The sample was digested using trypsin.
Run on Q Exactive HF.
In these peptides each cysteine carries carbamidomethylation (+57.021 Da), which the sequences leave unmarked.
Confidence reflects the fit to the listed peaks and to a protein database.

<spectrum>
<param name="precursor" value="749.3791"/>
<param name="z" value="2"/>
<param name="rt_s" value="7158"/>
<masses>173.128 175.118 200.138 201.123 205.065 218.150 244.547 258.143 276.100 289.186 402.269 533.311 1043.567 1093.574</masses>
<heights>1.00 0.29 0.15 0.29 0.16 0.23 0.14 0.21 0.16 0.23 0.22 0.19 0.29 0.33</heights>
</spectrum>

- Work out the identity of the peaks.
  173.13 (a2); 1093.57 (y10); 201.12 (b2); 289.19 (y3); 218.15 (y2); 402.27 (y4); 258.14 (b3); 533.31 (y5); 205.07 (int(GM(ox))); 276.10 (int(M(ox)Q)); 200.14 (y2-H2O)

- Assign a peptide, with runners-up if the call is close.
  SIGM(ox)AM(ox)QTLMLAAK
Confidence: good, 90%
Also possible: SIGM(ox)AMQTLM(ox)LAAK [speculative, 5%]
The doubt is over which residue is modified.

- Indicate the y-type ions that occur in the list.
  y2, y3, y4, y5 and y10.

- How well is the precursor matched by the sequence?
  Calculation gives m/z 749.3773, hence an error of +2.4 ppm.

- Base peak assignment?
  Identity of m/z 173.128: a2 - the first 2 residues (SI), charge 1+, minus CO.